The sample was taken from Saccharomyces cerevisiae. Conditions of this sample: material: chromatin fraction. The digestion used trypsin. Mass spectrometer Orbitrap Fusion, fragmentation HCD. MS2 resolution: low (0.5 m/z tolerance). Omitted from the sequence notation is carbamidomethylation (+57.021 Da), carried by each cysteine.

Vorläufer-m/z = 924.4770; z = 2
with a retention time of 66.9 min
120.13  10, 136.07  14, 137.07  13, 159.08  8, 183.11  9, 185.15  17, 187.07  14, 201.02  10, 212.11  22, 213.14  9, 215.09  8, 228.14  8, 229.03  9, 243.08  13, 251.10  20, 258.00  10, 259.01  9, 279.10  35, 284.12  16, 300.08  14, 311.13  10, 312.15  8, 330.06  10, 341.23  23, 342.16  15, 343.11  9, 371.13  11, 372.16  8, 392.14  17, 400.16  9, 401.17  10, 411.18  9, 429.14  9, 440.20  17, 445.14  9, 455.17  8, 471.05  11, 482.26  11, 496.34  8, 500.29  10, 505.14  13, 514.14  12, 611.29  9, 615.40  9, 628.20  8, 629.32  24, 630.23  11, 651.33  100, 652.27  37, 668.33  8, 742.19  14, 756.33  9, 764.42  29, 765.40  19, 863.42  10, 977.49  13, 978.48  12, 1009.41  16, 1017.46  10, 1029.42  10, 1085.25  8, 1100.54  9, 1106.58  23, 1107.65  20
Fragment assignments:
212.11 y2
341.23 y3
440.20 y4
651.33 y6
764.42 y7
863.42 y8
977.49 y9
1106.58 y10
187.07 b2
300.08 b3
429.14 b4
629.32 b6
742.19 b7
411.18 b4-H2O
611.29 b6-H2O
159.08 a2
401.17 a4
630.23 b6+i
652.27 y6+i
1107.65 y10+i
Matches: {"GEIEEAIENVLPNVEGK[+8.0142]": "secure"}
PTMs: a heavy SILAC label on K17
Elemental formula: C73[13C]6H130N18[15N]2O30
Precursor mass error: -0.5 ppm
Intensity explained: 45%
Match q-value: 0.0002
Protein's organism: Saccharomyces cerevisiae
Neutral mass: 1846.939 Da
Residues whose order the peaks leave open: G1-E2, E5-A6, P12-N13, G16-K17